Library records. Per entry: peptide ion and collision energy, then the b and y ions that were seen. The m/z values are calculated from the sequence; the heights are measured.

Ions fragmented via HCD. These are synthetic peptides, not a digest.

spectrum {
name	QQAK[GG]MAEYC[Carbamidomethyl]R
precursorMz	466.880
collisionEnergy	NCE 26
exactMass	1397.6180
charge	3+
MZ,RelativeIntensity,label
175.119,9,y1
249.610,7,y3++
257.124,3,b2
285.653,3,b4++
314.131,1,y4++
328.162,7,b3
335.150,16,y2
349.650,5,y5++
351.174,4,b5++
386.692,2,b6++
415.170,3,y6++
498.213,70,y3
536.239,9,y7++
571.758,11,y8++
627.255,100,y4
698.293,79,y5
701.340,2,b5
829.333,22,y6
}

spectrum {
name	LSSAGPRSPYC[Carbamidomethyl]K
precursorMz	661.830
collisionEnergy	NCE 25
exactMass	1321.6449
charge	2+
MZ,RelativeIntensity,label
147.113,36,y1
201.123,13,b2
307.143,74,y2
359.193,7,b4
416.214,10,b5
482.737,20,y8++
518.256,21,y9++
561.772,87,y10++
567.260,27,y4
588.777,22,b11++
605.288,82,y11++
654.292,11,y5
669.368,11,b7
756.400,23,b8
907.445,27,y7
964.467,51,y8
1016.516,100,b10
1122.536,16,y10
1176.547,53,b11
}

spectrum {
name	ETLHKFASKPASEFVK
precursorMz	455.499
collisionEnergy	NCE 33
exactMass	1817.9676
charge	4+
MZ,RelativeIntensity,label
147.113,100,y1
197.128,6,y3++
231.098,3,b2
246.181,30,y2
305.171,2,b5++
348.194,2,b9+++
389.211,74,y7++
393.250,28,y3
404.224,2,b11+++
433.235,2,b12+++
446.919,5,y12+++
453.258,7,y8++
492.605,30,y13+++
496.774,8,y9++
522.292,12,y4
530.300,8,y14+++
532.293,10,y10++
563.982,4,y15+++
605.827,17,y11++
609.336,43,b5
669.874,8,y12++
680.361,27,y6
713.870,3,b13++
738.404,13,y13++
777.414,68,y7
827.441,3,b7
992.541,2,y9
}

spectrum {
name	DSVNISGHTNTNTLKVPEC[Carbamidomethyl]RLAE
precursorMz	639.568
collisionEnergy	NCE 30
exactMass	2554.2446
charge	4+
MZ,RelativeIntensity,label
148.060,32,y1
203.066,24,b2
219.098,3,y2
302.135,4,b3
416.178,8,b4
437.708,23,y7++
487.242,7,y8++
529.262,4,b5
551.290,8,y9++
607.832,3,y10++
628.320,8,y16+++
647.327,15,y17+++
648.313,15,y5
658.356,7,y11++
676.337,47,y18+++
714.032,27,y19+++
715.377,5,y12++
752.046,59,y20+++
779.725,7,b21+++
785.069,12,y21+++
803.404,4,b22+++
873.446,13,y15++
874.409,100,y7
941.976,6,y16++
970.486,6,y17++
973.477,22,y8
1014.002,19,y18++
1101.572,10,y9
}

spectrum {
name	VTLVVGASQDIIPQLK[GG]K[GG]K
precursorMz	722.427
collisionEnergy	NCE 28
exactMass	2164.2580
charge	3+
MZ,RelativeIntensity,label
147.113,2,y1
201.123,15,b2
314.207,21,b3
389.251,6,y2
413.276,29,b4
485.296,20,y6++
512.344,6,b5
541.838,3,y7++
631.389,6,y3
655.893,2,y9++
719.922,3,y10++
744.473,4,y4
763.438,9,y11++
798.957,6,y12++
827.468,46,y13++
872.531,2,y5
877.002,53,y14++
926.536,19,y15++
969.584,100,y6
983.078,11,y16++
1033.602,2,y17++
1082.668,17,y7
1195.752,4,y8
1310.779,5,y9
1438.838,1,y10
1525.870,1,y11
}

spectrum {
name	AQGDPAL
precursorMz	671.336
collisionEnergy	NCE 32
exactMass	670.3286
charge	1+
MZ,RelativeIntensity,label
200.103,27,b2
203.139,4,y2
257.124,5,b3
300.192,100,y3
372.151,17,b4
415.219,3,y4
469.204,3,b5
472.240,3,y5
540.241,13,b6
}

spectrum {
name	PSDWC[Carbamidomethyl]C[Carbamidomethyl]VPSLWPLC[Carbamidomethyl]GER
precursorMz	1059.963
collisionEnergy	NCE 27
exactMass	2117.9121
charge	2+
MZ,RelativeIntensity,label
175.119,5,y1
300.119,5,b3
361.183,3,y3
486.198,9,b4
521.214,6,y4
646.229,10,b5
731.350,60,y6
806.260,12,b6
905.328,51,b7
910.407,3,y14++
917.430,29,y7
1030.514,3,y8
1117.546,4,y9
1202.497,11,b10
1214.599,100,y10
1313.667,7,y11
1388.576,15,b11
1473.698,6,y12
1633.728,2,y13
}

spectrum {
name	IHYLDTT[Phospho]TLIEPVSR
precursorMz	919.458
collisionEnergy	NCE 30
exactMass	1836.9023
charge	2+
MZ,RelativeIntensity,label
175.119,5,y1
251.150,100,b2
262.151,6,y2
414.214,68,b3
458.272,59,y4
527.298,18,b4
587.315,39,y5
642.325,25,b5
700.399,23,y6
743.372,8,b6
794.387,3,y13++
813.483,19,y7
862.916,35,y14++
914.531,32,y8
1025.434,3,b8
1138.518,6,b9
1196.592,12,y10
1251.602,8,b10
1311.619,18,y11
1380.645,12,b11
1424.703,18,y12
1587.767,27,y13
}